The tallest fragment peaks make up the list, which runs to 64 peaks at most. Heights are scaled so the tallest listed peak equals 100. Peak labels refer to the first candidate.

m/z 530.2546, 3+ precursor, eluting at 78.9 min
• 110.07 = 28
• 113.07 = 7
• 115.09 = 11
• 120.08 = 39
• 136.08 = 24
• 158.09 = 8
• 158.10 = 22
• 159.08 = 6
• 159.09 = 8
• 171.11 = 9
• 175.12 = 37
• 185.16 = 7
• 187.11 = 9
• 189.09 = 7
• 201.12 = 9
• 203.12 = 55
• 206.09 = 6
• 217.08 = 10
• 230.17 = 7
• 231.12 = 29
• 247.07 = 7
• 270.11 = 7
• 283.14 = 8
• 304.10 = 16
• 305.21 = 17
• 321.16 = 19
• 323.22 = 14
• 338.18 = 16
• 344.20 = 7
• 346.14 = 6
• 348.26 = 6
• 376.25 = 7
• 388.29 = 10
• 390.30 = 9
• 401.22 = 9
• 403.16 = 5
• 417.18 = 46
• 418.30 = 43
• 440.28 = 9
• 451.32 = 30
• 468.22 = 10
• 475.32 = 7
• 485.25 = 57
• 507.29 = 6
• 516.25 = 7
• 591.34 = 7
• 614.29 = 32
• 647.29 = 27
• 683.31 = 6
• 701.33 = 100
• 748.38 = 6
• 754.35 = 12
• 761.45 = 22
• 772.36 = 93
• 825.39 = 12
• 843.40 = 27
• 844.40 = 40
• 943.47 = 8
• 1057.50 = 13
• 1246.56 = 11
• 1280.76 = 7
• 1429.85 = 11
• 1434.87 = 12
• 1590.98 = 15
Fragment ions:
* 175.12 = y1 +R
* 338.18 = y2 +Y
* 485.25 = y3 +F
* 614.29 = y4 +E
* 701.33 = y5 +S
* 772.36 = y6 +A
* 843.40 = y7 +A
* 1057.50 = y9 +DV
* 231.12 = b2 +MV
* 344.20 = b3 +I
* 401.22 = b4 +G
* 647.29 = b6 +MD
* 158.09 = y1-NH3
* 321.16 = y2-NH3
* 468.22 = y3-NH3
* 683.31 = y5-H2O
* 754.35 = y6-H2O
* 825.39 = y7-H2O
* 203.12 = a2
* 159.08 = internal AS
* 171.11 = internal IG
* 189.09 = internal SE-CO
* 217.08 = internal SE
* 247.07 = internal MD
* 304.10 = internal GMD
* 346.14 = internal MDV
* 403.16 = internal GMDV
* 417.18 = internal IGMD
* 120.08 = immonium F
* 136.08 = immonium Y
Peptide matches:
1) MVIGMDVAASEFYR | 0.99
Source protein: Gamma-enolase (Eno2, P07323)
Protein positions: 240-253
Organism: Rattus norvegicus
Measured neutral mass: 1587.742 Da

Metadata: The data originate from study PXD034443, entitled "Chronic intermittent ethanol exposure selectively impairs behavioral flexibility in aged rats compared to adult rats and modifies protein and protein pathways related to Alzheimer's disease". Species: Rattus norvegicus. Sample conditions: material: hippocampus; time: young adult (8 weeks old at start); tmt mix: ethanol gavage and water gavage rats; fraction: 18. Protease: trypsin. Mass spectrometer: Q Exactive HF.